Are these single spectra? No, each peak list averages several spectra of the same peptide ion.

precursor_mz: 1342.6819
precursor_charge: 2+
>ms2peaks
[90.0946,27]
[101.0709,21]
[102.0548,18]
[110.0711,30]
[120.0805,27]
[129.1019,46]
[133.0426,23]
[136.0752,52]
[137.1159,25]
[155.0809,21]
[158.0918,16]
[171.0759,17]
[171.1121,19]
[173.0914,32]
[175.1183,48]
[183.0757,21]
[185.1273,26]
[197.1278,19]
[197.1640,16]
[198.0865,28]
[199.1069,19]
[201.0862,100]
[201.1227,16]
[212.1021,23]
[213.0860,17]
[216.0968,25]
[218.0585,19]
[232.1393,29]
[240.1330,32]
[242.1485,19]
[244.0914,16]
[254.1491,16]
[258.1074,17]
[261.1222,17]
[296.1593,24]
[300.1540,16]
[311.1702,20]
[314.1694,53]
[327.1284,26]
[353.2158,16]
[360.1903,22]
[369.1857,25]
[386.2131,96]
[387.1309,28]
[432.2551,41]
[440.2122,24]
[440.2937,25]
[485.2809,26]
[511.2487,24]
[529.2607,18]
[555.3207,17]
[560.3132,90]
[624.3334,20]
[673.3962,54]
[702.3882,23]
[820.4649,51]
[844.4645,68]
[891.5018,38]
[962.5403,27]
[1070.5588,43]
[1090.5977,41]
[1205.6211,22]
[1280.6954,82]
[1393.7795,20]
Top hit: STENTEKWDSLLPLPEPYVVPGGR (good)
Chemical formula: C121H186N30O39; Monoisotopic mass: 2683.3493 Da; Backbone bonds with an ion: 8 of 23; Source protein: Periplasmic trehalase (treA, P13482); Position in protein: 129-152; Species: Escherichia coli
Fragment annotation: imm(E) 102.0548; imm(Y) 136.0752; y1-NH3+ 158.0918; b2-H2O+ 171.0759; y1+ 175.1183; internal PGG 212.1021; y2+ 232.1393; internal VPG 254.1491; internal VPGG 311.1702; internal VVPG 353.2158; internal PYV 360.1903; y4-NH3+ 369.1857; y4+ 386.2131; y5+ 485.2809; y8+ 844.4645; y10+ 1070.5588; y12+ 1280.6954; y13+ 1393.7795

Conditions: Origin (species): Escherichia coli. Fragmentation | HCD.